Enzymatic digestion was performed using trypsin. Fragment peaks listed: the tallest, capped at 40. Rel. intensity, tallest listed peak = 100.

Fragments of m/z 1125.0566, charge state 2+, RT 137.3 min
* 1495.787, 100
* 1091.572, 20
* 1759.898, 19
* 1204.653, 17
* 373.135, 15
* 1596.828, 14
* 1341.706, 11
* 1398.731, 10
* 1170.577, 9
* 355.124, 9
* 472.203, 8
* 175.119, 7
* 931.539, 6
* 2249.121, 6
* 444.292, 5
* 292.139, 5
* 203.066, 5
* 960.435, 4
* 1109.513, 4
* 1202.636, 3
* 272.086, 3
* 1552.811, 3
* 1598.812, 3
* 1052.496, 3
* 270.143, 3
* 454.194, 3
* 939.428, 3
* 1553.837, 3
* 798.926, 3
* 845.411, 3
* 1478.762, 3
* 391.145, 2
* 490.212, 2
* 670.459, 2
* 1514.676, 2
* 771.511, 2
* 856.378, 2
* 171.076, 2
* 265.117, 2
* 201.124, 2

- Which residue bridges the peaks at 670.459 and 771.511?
  Peak-to-peak difference 101.052; matches threonine (T), residue mass 101.048.

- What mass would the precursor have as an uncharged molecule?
  2248.099 Da, the result of (m/z minus 1.00728) times 2.

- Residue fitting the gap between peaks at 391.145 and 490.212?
  The peaks are 99.067 apart, matching valine (V) with residue mass 99.068.

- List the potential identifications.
    SDSTVYTPGHLC(+57.02)C(+57.02)TLIGIVR: 99%

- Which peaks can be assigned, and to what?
  175.119: y1, 201.124: int(TV), 203.066: b2, 265.117: int(YT), 272.086: b3-H2O, 292.139: int(PGH), 373.135: b4-H2O, 391.145: b4, 444.292: y4, 472.203: b5-H2O, 490.212: b5, 670.459: y6, 771.511: y7, 798.926: y14++, 931.539: y8, 1091.572: y9, 1204.653: y10, 1341.706: y11, 1398.731: y12, 1478.762: y13-NH3, 1495.787: y13, 1596.828: y14, 1759.898: y15

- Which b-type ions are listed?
  b2, b4 and b5.

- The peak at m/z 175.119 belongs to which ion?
  Ion y1 is the peak at m/z 175.119: the last residue (R), charge 1+.